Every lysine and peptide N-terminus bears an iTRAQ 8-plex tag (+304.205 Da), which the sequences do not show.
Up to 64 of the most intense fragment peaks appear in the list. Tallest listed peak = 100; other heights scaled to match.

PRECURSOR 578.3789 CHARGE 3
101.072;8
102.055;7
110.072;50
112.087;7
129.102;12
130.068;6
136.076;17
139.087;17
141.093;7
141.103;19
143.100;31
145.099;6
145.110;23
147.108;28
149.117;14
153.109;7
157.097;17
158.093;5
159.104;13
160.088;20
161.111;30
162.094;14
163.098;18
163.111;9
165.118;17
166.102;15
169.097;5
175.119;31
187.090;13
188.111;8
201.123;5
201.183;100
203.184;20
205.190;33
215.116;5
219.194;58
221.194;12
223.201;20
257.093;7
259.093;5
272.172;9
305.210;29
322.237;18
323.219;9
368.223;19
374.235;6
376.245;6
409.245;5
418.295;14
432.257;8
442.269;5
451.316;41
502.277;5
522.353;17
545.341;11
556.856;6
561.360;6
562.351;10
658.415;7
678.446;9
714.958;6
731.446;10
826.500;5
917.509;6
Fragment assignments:
m/z 451.32: y1
m/z 522.35: y2
m/z 678.45: y4
m/z 556.86: b8++
m/z 658.42: b3-NH3
m/z 826.50: b5-NH3
m/z 112.09: imm R-NH3
m/z 305.21: intact tag
Shortlist:
1) TLRPALVGVAK | probable, 90%
PTMs: only the fixed ones
Chemical formula: C65[13C]14H141N21[15N]2O19
Calculated monoisotopic mass: 1732.1184 Da
Intensity explained: 12%
Backbone bonds with an ion: 4 of 10
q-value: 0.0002
Observed mass: 1732.115 Da
Residues the ladder does not order: T1-V7

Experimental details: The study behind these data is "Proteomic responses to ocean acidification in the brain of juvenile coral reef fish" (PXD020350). The sample was prepared from Acanthochromis polyacanthus. Conditions of this sample: material: whole brain; time: juvenile, 5 weeks old; extract: protein, tryptic peptides, SCX fractionated; mixed channels: control and elevated CO2 (short-term, long-term, inter-generational) for sensitive and tolerant parental phenotypes. Digested with trypsin. The spectra were recorded on Q Exactive HF.